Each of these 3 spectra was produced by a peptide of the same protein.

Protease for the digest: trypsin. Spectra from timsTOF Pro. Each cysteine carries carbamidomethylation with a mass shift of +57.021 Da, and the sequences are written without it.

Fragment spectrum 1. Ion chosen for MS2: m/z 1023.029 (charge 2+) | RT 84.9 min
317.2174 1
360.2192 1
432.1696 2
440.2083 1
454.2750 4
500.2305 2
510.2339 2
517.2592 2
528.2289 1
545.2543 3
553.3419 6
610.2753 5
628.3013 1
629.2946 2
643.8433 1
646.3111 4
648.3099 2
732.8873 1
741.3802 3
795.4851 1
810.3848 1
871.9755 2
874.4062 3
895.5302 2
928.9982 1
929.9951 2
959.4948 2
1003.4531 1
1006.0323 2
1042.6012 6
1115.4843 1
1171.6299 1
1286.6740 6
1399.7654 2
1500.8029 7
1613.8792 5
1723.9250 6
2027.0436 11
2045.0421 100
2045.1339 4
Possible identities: {"TSDQLTLDEFTQIVHGLK": "high, 99%"}
What each peak is:
317.2174 y3
454.2750 y4
553.3419 y5
895.5302 y8
1042.6012 y9
1171.6299 y10
1286.6740 y11
643.8433 y11^2
1399.7654 y12
1500.8029 y13
1613.8792 y14
928.9982 y16^2
432.1696 b4
545.2543 b5
646.3111 b6
874.4062 b8
1003.4531 b9
1723.9250 y15-H2O
528.2289 b5-NH3
628.3013 b6-H2O
741.3802 b7-H2O
517.2592 a5
2045.0421 p

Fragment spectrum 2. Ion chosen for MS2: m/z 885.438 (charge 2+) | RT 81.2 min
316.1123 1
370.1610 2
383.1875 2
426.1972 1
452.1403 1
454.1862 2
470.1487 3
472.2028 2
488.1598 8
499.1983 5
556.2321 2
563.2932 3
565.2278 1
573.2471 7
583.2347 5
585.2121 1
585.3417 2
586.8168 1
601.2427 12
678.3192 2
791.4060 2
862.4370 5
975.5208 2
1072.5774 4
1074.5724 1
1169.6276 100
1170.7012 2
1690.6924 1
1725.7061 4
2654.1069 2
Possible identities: {"GDEEGIPPIAIDMSGLR": "high, 99%"}
What each peak is:
563.2932 y5
678.3192 y6
791.4060 y7
862.4370 y8
975.5208 y9
1072.5774 y10
1169.6276 y11
488.1598 b5
601.2427 b6
470.1487 b5-H2O
583.2347 b6-H2O
573.2471 a6
316.1123 int. EEG

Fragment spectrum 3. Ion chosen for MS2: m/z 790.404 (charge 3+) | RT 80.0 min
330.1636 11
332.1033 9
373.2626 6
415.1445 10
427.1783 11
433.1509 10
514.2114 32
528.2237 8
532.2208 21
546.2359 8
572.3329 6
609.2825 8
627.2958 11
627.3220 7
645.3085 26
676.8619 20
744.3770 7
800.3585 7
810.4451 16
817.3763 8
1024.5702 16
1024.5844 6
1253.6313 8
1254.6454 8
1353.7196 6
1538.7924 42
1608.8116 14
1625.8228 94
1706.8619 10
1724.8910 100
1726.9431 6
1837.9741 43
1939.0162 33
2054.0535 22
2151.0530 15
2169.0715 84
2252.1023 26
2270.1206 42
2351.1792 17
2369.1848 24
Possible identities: {"VTDDTIVSWVNDTLTHAEKPK": "high, 99%"}
What each peak is:
572.3329 y5
810.4451 y7
1024.5844 y9
1253.6313 y11
627.3220 y11^2
676.8619 y12^2
1538.7924 y13
1625.8228 y14
1724.8910 y15
1837.9741 y16
1939.0162 y17
2054.0535 y18
2169.0715 y19
2270.1206 y20
532.2208 b5
645.3085 b6
744.3770 b7
1608.8116 y14-NH3
1706.8619 y15-H2O
2151.0530 y19-H2O
2252.1023 y20-H2O
514.2114 b5-H2O
627.2958 b6-H2O
2369.1848 p
330.1636 int. DTI
1254.6454 y11 isotope

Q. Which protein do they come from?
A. Lymphocyte cytosolic protein 1 (L-plastin) (lcp1, A0A8D0D664, Sander lucioperca).

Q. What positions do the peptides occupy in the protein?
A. TSDQLTLDEFTQIVHGLK (61-78), GDEEGIPPIAIDMSGLR (312-328), VTDDTIVSWVNDTLTHAEKPK (518-538).

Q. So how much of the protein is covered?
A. 9% coverage, from 56 of 628 residues.